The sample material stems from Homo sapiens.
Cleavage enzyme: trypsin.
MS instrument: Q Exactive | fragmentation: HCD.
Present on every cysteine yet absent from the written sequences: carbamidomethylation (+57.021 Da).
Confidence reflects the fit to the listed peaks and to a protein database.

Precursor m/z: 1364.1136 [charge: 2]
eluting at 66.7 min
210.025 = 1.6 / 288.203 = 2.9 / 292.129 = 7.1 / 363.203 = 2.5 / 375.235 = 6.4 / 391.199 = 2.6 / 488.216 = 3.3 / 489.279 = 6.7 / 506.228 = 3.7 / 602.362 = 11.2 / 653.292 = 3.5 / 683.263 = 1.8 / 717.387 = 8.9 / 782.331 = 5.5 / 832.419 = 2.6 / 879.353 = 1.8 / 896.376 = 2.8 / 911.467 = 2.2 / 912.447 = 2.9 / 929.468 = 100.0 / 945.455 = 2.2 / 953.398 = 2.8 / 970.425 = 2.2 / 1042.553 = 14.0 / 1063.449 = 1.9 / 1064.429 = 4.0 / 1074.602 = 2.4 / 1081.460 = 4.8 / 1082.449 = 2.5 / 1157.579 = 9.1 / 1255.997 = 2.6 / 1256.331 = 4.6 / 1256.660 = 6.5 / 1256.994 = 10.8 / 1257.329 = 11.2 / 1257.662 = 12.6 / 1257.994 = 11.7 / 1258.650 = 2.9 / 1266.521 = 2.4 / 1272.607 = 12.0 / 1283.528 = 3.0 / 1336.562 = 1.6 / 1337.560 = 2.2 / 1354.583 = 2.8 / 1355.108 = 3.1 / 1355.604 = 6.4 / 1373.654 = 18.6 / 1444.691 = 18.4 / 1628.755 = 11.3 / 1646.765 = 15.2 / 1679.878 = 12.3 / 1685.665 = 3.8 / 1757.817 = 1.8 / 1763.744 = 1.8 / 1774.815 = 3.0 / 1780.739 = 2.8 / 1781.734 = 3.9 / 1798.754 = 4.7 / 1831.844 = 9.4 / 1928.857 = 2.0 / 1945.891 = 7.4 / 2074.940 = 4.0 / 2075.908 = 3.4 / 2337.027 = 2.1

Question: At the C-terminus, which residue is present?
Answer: The residue is arginine (R).

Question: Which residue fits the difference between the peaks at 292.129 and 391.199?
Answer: Observed difference: 99.070. Matching residue: valine (V). Residue mass: 99.068.

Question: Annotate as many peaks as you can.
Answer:
288.203,y2
375.235,y3
489.279,y4
602.362,y5
717.387,y6
832.419,y7
929.468,y8
1042.553,y9
1157.579,y10
1272.607,y11
1373.654,y12
1444.691,y13
1646.765,y14
1774.815,y15
1831.844,y16
1945.891,y17
2074.940,y18
2337.027,y20
292.129,b3
391.199,b4
506.228,b5
653.292,b6
782.331,b7
896.376,b8
953.398,b9
1081.460,b10
1283.528,b11
1354.583,b12
1685.665,b15
1798.754,b16
911.467,y8-H2O
912.447,y8-NH3
1628.755,y14-H2O
1928.857,y17-NH3
488.216,b5-H2O
879.353,b8-NH3
1063.449,b10-H2O
1064.429,b10-NH3
1336.562,b12-H2O
1780.739,b16-H2O
1781.734,b16-NH3
363.203,a4
1355.108,precursor-H2O 2+
1355.604,precursor-NH3 2+
1337.560,b12-H2O isotope

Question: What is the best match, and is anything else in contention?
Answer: AGYVDFENGQW(ox)ATDDIPDDLNSIR [0.90]

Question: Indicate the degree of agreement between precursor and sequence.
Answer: Since the calculated m/z is 1364.1121, the error works out to +1.1 ppm.